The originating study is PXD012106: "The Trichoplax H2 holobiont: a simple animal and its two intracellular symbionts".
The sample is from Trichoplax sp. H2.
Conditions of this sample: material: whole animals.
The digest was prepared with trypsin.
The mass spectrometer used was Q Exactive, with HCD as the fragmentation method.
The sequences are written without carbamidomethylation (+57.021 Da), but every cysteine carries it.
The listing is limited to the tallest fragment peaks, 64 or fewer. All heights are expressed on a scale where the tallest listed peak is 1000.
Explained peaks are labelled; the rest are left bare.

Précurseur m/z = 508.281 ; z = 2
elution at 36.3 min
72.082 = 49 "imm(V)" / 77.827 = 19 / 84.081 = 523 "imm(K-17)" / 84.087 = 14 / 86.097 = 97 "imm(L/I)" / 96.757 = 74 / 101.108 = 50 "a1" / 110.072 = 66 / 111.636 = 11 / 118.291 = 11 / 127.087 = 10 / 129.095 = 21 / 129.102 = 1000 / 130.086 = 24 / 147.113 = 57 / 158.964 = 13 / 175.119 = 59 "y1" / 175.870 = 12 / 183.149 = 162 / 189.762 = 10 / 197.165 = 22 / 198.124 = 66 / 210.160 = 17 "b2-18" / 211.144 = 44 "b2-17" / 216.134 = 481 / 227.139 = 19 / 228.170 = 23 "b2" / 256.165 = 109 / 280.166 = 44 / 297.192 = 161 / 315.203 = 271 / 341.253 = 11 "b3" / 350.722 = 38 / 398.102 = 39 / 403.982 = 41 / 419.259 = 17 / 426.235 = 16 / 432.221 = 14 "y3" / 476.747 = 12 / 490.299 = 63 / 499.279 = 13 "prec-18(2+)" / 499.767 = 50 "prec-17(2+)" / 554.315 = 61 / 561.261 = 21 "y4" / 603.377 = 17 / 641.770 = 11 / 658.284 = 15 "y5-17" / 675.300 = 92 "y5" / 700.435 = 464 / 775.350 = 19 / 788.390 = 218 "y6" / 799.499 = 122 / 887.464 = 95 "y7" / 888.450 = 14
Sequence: KVLNEQER
Chance of being right: 0.99
Alternative assignments: none found
Chemical formula: C42H74N14O15; Monoisotopic mass: 1014.5458 Da; Protein match: Catalase (TRIADDRAFT_63434, B3SC13)